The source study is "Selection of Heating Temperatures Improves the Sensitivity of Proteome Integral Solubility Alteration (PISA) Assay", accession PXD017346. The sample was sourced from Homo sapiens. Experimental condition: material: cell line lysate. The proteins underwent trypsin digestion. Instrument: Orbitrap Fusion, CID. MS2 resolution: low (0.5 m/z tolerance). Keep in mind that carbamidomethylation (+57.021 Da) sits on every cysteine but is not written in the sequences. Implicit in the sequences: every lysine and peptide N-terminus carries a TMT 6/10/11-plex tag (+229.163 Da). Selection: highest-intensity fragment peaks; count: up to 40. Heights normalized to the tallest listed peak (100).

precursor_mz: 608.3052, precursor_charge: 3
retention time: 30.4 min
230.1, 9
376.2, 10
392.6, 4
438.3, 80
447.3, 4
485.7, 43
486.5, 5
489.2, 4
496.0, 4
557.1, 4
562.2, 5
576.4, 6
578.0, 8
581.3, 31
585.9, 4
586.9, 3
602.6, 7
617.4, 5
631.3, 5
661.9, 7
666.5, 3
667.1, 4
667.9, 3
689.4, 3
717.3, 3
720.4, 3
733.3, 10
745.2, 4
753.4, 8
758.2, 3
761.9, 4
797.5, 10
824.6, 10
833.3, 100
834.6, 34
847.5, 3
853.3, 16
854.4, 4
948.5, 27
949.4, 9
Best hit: AQQYLDMCWK with a sodium ion in place of a proton (+21.982 Da) (unlocalised) [0.90]
Protein: Formin-binding protein 1-like (FNBP1L, Q5T0N5)
Organism: Homo sapiens
Neutral mass: 1821.894 Da
Peak assignments: 376.2 = y1 | 485.7 = b6^2 | 557.1 = b3 | 562.2 = y2 | 631.3 = b8^2 | 720.4 = b4 | 761.9 = y9^2 | 833.3 = b5 | 853.3 = y4 | 854.4 = y4+i